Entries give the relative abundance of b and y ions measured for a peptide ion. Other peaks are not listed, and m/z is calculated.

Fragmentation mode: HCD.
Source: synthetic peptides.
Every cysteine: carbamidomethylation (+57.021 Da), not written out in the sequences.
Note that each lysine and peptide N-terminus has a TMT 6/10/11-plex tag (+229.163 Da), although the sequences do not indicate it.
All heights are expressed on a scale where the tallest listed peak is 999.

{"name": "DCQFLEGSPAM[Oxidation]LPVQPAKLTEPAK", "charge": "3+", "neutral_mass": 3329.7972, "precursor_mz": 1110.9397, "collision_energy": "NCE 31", "peaks": [[345.197, 143, "b1"], [376.276, 171, "y1"], [505.228, 57, "b2"], [544.366, 685, "y3"], [622.903, 57, "y7++"], [633.286, 171, "b3"], [673.408, 114, "y4"], [706.948, 742, "y9++"], [770.977, 285, "y10++"], [774.456, 228, "y5"], [780.355, 257, "b4"], [869.037, 999, "y12++"], [887.540, 228, "y6"], [893.439, 342, "b5"], [925.579, 171, "y13++"], [999.097, 57, "y14++"], [1022.481, 542, "b6"], [1079.503, 200, "b7"], [1083.142, 285, "y16++"], [1126.658, 57, "y17++"], [1155.169, 200, "y18++"], [1166.535, 828, "b8"], [1219.690, 86, "y19++"], [1222.640, 114, "b18++"], [1244.798, 114, "y7"], [1276.232, 57, "y20++"], [1279.182, 86, "b19++"], [1315.835, 57, "y8"], [1329.705, 57, "b20++"], [1334.625, 114, "b10"], [1349.766, 29, "y21++"], [1394.227, 114, "b21++"], [1412.888, 571, "y9"], [1481.660, 114, "b11"], [1540.946, 86, "y10"], [1594.744, 200, "b12"], [1737.068, 200, "y12"], [1918.924, 29, "b15"]]}

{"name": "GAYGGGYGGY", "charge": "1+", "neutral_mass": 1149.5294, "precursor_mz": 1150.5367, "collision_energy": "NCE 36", "peaks": [[182.081, 70, "y1"], [239.103, 50, "y2"], [287.192, 589, "b1"], [296.124, 40, "y3"], [358.229, 999, "b2"], [459.187, 20, "y4"], [521.292, 559, "b3"], [578.314, 480, "b4"], [635.335, 470, "b5"], [692.357, 619, "b6"], [855.420, 210, "b7"], [912.441, 180, "b8"], [969.463, 90, "b9"]]}

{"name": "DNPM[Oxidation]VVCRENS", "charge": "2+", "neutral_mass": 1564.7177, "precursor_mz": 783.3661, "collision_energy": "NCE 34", "peaks": [[106.050, 20, "y1"], [220.093, 20, "y2"], [345.197, 999, "b1"], [349.135, 20, "y3"], [459.240, 759, "b2"], [505.237, 60, "y4"], [554.250, 20, "y9++"], [556.293, 70, "b3"], [609.302, 60, "b8++"], [665.267, 120, "y5"], [673.823, 70, "b9++"], [703.328, 110, "b4"], [730.845, 230, "b10++"], [764.336, 180, "y6"], [802.397, 140, "b5"], [863.404, 100, "y7"], [901.465, 130, "b6"], [1107.492, 120, "y9"], [1221.535, 100, "y10"]]}

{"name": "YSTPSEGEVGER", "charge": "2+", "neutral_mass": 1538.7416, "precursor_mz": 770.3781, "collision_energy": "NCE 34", "peaks": [[175.119, 999, "y1"], [304.162, 40, "y2"], [361.183, 150, "y3"], [393.234, 919, "b1"], [460.251, 869, "y4"], [480.266, 589, "b2"], [581.313, 969, "b3"], [589.294, 20, "y5"], [646.315, 669, "y6"], [765.398, 160, "b5"], [775.358, 80, "y7"], [862.390, 60, "y8"], [894.441, 340, "b6"], [951.462, 100, "b7"], [959.443, 739, "y9"], [1060.491, 180, "y10"], [1080.505, 480, "b8"], [1147.523, 490, "y11"], [1179.573, 140, "b9"], [1236.595, 50, "b10"], [1365.637, 170, "b11"]]}

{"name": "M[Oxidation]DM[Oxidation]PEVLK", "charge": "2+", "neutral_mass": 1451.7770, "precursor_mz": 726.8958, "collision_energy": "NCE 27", "peaks": [[376.276, 649, "y1"], [377.206, 300, "b1"], [489.360, 290, "y2"], [492.233, 999, "b2"], [588.428, 290, "y3"], [639.268, 350, "b3"], [814.524, 789, "y5"], [865.363, 110, "b5"], [961.559, 679, "y6"], [964.432, 120, "b6"], [1076.586, 180, "y7"], [1077.516, 110, "b7"]]}

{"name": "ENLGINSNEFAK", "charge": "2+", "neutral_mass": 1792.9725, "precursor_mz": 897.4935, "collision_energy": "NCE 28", "peaks": [[359.213, 779, "b1"], [376.276, 999, "y1"], [447.313, 609, "y2"], [473.256, 689, "b2"], [586.340, 829, "b3"], [594.381, 669, "y3"], [643.361, 549, "b4"], [718.391, 30, "y11++"], [723.424, 190, "y4"], [756.445, 689, "b5"], [837.467, 230, "y5"], [870.488, 470, "b6"], [924.499, 410, "y6"], [957.520, 130, "b7"], [1038.542, 699, "y7"], [1071.563, 140, "b8"], [1151.626, 160, "y8"], [1200.606, 330, "b9"], [1208.647, 609, "y9"], [1321.731, 190, "y10"], [1347.674, 220, "b10"], [1418.711, 280, "b11"], [1435.774, 270, "y11"]]}

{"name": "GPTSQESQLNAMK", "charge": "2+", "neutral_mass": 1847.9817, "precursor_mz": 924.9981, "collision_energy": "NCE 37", "peaks": [[287.192, 450, "b1"], [376.276, 999, "y1"], [384.244, 40, "b2"], [485.292, 250, "b3"], [507.316, 490, "y2"], [572.324, 250, "b4"], [578.353, 430, "y3"], [692.396, 529, "y4"], [700.383, 310, "b5"], [781.906, 50, "y12++"], [805.480, 370, "y5"], [829.425, 509, "b6"], [916.457, 729, "b7"], [1020.571, 350, "y7"], [1044.516, 480, "b8"], [1149.614, 160, "y8"], [1157.600, 250, "b9"], [1271.643, 380, "b10"], [1277.672, 90, "y9"], [1342.680, 260, "b11"], [1364.704, 100, "y10"], [1465.752, 40, "y11"], [1473.720, 150, "b12"], [1562.805, 100, "y12"]]}

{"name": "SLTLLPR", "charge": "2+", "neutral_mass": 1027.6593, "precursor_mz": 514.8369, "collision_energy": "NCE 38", "peaks": [[175.119, 816, "y1"], [272.172, 754, "y2"], [317.202, 469, "b1"], [385.256, 102, "y3"], [430.286, 224, "b2"], [498.340, 102, "y4"], [531.334, 836, "b3"], [599.388, 163, "y5"], [644.418, 999, "b4"], [712.472, 143, "y6"], [757.502, 489, "b5"]]}

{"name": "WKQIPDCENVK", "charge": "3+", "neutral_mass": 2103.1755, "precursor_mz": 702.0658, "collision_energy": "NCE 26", "peaks": [[376.276, 140, "y1"], [387.257, 40, "b2++"], [416.250, 30, "b1"], [451.287, 230, "b3++"], [475.344, 50, "y2"], [507.829, 999, "b4++"], [545.774, 200, "y7++"], [556.355, 20, "b5++"], [589.387, 80, "y3"], [602.316, 20, "y8++"], [613.869, 559, "b6++"], [693.884, 70, "b7++"], [718.430, 40, "y4"], [758.405, 90, "b8++"], [773.507, 10, "b2"], [815.427, 90, "b9++"], [844.974, 60, "y10++"], [864.961, 110, "b10++"], [878.460, 270, "y5"], [901.566, 40, "b3"], [993.487, 40, "y6"], [1014.650, 100, "b4"], [1090.540, 509, "y7"], [1203.624, 20, "y8"], [1331.683, 20, "y9"]]}